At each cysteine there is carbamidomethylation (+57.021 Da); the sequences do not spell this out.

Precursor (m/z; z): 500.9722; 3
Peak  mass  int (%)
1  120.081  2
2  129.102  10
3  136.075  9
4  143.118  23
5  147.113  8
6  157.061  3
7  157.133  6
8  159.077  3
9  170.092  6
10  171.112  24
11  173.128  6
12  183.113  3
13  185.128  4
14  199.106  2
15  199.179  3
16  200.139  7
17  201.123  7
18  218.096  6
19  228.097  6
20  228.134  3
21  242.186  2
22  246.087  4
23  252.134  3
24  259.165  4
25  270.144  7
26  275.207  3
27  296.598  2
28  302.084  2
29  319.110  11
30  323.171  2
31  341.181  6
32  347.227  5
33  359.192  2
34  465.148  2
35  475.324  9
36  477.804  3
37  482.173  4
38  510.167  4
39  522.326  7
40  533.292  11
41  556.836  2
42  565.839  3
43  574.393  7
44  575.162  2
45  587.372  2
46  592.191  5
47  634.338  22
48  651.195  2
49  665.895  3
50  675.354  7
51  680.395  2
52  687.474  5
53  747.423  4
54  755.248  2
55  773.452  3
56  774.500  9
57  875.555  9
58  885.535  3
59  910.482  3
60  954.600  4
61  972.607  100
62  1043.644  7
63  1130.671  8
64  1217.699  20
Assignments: 147.113 y1 +K; 275.207 y2 +K; 475.324 y4 +SL; 574.393 y5 +V; 687.474 y6 +L; 774.500 y7 +S; 875.555 y8 +T; 972.607 y9 +P; 1043.644 y10 +A; 522.326 y10++; 1130.671 y11 +S; 565.839 y11++; 1217.699 y12 +S; 665.895 y13++ +L; 171.112 b2 +VA; 129.102 y1-H2O; 954.600 y9-H2O; 477.804 y9-H2O++; 556.836 y11-H2O++; 143.118 a2; 157.133 internal-AL-CO; 159.077 internal-SA; 173.128 internal-LS-CO; 183.113 internal-LS-H2O; 185.128 internal-AL; 199.106 internal-PT; 201.123 internal-LS; 242.186 internal-LK; 252.134 internal-APT-H2O; 270.144 internal-APT; 359.192 internal-ALSS
Putative peptide: VALSSAPTSLVSLKK
Confidence in the match: confident
Modified residues: none; Formula: C67H121N17O21; Theoretical neutral mass: 1499.8923 Da; Error: +1.6 ppm; Matched intensity: 66%; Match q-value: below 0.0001; Protein's organism: Sordaria macrospora; Specificity: one end was not made by the enzyme

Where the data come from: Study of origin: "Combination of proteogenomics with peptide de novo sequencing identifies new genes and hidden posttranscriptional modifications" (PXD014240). The origin of the sample is Sordaria macrospora. The peptides come from proteins digested with trypsin.